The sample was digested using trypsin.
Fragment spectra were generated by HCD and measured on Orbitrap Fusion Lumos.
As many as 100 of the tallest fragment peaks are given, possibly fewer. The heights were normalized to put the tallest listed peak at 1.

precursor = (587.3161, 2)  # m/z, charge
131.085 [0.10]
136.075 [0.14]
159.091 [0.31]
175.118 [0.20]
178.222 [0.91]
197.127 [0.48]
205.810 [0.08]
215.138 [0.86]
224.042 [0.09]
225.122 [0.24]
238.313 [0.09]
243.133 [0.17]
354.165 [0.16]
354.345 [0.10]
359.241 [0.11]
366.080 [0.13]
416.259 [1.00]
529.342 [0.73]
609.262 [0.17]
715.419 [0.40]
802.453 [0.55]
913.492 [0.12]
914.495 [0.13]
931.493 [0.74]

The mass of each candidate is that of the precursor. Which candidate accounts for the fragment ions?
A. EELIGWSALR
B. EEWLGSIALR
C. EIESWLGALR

C
b and y ions with a match: 3 for A, 2 for B and 8 for C.

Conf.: near certain
Assigned peaks: 159.091 immonium W; 175.118 y1; 215.138 a2; 225.122 b2-H2O; 243.133 b2; 354.165 b3-H2O; 359.241 y3; 416.259 y4; 529.342 y5; 715.419 y6; 802.453 y7; 913.492 y8-H2O; 914.495 y8-H2O iso1; 931.493 y8